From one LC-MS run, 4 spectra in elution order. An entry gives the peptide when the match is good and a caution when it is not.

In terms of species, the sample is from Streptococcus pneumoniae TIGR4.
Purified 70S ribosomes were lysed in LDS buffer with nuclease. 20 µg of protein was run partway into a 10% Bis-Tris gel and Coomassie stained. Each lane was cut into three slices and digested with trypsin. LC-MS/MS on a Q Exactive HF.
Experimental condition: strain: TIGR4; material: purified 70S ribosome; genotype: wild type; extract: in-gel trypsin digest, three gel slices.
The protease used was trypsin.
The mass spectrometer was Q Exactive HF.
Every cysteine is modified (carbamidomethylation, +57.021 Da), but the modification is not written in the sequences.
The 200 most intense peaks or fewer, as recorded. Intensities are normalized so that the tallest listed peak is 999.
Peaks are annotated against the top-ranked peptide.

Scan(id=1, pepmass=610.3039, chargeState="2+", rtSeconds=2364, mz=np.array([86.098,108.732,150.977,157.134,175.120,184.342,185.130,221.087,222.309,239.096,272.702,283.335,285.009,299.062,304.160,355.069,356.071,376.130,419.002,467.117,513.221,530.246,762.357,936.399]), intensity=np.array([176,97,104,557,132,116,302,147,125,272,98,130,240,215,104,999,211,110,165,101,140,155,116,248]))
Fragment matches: y1 +R = 175.12 | y2 +E = 304.16 | y6 = 762.36 | y8 +SS = 936.40 | b2 +AI = 185.13 | y4-NH3 = 513.22 | a2 = 157.13 | imm L/I = 86.10
ID: AIVSSMTPEER
Confidence: almost certain
Other possibilities: none found
Matched intensity: 35%; Species: Streptococcus pneumoniae

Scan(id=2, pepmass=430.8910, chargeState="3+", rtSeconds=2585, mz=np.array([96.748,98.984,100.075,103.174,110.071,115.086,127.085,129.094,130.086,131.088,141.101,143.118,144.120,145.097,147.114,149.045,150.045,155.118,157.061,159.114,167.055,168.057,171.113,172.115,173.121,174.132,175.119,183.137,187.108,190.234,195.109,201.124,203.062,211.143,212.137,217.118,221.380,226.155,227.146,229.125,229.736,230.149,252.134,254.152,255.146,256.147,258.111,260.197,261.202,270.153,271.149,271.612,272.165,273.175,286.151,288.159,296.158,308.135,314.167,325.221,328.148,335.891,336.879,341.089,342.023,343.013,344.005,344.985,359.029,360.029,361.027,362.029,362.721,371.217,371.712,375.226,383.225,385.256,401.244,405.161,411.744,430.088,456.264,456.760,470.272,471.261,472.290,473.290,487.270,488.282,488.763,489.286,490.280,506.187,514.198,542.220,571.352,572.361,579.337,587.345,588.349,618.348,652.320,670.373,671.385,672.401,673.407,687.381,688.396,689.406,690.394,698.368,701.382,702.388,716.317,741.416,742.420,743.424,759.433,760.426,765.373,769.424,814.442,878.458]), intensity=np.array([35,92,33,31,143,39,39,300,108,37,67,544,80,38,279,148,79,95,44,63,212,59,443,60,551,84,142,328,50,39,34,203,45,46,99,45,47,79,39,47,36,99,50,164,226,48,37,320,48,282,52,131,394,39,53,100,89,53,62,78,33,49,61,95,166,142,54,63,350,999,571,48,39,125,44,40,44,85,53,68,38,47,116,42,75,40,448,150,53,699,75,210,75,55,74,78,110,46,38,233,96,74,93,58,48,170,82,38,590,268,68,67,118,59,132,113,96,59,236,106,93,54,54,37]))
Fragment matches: y1 +K = 147.11 | y2 +I = 260.20 | y3 +D = 375.23 | y5 +KD = 618.35 | y7 +IM[Oxidation] = 878.46 | b2 +LS = 201.12 | y1-NH3 = 130.09 | y6-CH4SO = 701.38 | a3 = 288.16 | y2 iso1 = 261.20 | y6-CH4SO iso1 = 702.39
ID: LSDPIM[Oxidation]KDDIK
Confidence: highly likely
Other possibilities: none found
Matched intensity: 9%; Species: Streptococcus pneumoniae

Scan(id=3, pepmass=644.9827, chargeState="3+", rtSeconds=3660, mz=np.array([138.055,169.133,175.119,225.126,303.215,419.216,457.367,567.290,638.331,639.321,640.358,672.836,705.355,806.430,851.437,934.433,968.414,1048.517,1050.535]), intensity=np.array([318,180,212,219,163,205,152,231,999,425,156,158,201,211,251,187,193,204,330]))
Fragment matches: y1 +R = 175.12 | y4 +TQY = 567.29 | y5 +A = 638.33 | y7 +NV = 851.44 | b6 = 705.36
ID: TKDNVFVMM[Oxidation]NVATQYR
Confidence: about even
Other possibilities: TKDNVFVM[Oxidation]MNVATQYR (about even)
Species: Streptococcus pneumoniae

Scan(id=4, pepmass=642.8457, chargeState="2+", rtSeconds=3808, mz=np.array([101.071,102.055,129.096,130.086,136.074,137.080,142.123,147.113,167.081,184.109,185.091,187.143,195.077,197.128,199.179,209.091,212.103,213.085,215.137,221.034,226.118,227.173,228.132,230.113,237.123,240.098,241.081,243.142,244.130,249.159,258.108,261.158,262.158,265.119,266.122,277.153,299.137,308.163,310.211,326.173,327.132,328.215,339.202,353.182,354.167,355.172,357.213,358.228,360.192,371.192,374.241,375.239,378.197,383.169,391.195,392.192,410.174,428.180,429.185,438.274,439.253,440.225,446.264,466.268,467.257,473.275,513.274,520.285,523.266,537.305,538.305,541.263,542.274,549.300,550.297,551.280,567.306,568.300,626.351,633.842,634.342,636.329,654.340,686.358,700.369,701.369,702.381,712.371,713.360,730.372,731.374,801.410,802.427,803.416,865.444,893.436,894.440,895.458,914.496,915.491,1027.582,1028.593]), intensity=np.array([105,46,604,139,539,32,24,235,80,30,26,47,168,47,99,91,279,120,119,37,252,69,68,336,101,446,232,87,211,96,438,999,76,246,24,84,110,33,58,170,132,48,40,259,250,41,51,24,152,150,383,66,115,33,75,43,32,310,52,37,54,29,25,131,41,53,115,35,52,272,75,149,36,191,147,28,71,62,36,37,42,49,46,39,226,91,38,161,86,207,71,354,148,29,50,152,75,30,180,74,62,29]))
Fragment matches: y1 +K = 147.11 | y2 +N = 261.16 | y3 +I = 374.24 | y4 +Y = 537.31 | y5 +Y = 700.37 | y6 +T = 801.41 | y7 +L = 914.50 | y8 +I = 1027.58 | b2 +QE = 258.11 | b3 +I = 371.19 | y1-NH3 = 130.09 | y2-NH3 = 244.13 | y3-NH3 = 357.21 | y4-NH3 = 520.29 | b2-H2O = 240.10 | b2-NH3 = 241.08 | b3-H2O = 353.18 | b3-NH3 = 354.17 | b4-H2O = 466.27 | b4-NH3 = 467.26 | b5-H2O = 567.31 | b5-NH3 = 568.30 | b6-H2O = 730.37 | b7-H2O = 893.44 | a1 = 101.07 | a2 = 230.11 | parent-H2O(2+) = 633.84 | parent-NH3(2+) = 634.34 | internal LT-CO = 187.14 | internal LT-H2O = 197.13 | internal LT = 215.14 | internal IN = 228.13 | internal TY-CO = 237.12 | internal YI-CO = 249.16 | internal TY = 265.12 | internal YI = 277.15 | internal YY-CO = 299.14 | internal YY = 327.13 | internal YIN = 391.20 | internal TYY-H2O = 410.17 | internal TYY = 428.18 | internal LTYY = 541.26 | imm E = 102.06 | imm Y = 136.07 | internal TY iso1 = 266.12 | b3-NH3 iso1 = 355.17 | internal TYY iso1 = 429.19 | y4 iso1 = 538.31 | y5 iso1 = 701.37 | b6-H2O iso1 = 731.37 | b7-H2O iso1 = 894.44 | y8 iso1 = 1028.59
ID: QEILTYYINK
Confidence: almost certain
Other possibilities: none found
Matched intensity: 67%; Species: Streptococcus pneumoniae